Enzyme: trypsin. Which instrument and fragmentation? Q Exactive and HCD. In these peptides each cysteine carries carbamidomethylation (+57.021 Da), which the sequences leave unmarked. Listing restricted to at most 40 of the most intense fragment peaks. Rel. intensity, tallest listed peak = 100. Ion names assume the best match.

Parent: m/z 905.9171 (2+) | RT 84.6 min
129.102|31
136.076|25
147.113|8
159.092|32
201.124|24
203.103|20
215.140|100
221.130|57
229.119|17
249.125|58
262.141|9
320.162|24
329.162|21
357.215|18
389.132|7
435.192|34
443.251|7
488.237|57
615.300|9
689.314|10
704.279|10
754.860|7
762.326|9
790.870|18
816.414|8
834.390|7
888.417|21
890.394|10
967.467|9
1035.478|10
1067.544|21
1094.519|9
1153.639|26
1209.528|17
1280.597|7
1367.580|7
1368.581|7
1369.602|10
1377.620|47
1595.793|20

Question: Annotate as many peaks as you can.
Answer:
y(1)+: 147.113
y(2)+: 262.141
y(4)+: 488.237
y(7)+: 816.414
y(10)+: 1209.528
y(12)+: 1377.620
y(12)++: 689.314
b(2)+: 249.125
b(3)+: 320.162
y(1)-H2O+: 129.102
a(2)+: 221.130
immonium Y: 136.076

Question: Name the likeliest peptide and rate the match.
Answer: TFANPADYDSIQPEDK 99%

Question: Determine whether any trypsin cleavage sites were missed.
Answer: Zero.

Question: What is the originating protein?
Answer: aconitate hydratase (NEMVEDRAFT_v1g179073, A7RKR4), residues 611 to 626.

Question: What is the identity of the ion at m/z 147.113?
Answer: The peak at m/z 147.113 comes from y(1)+, that is, the last residue (K), charge 1+.

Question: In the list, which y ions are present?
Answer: y1, y2, y4, y7, y10 and y12.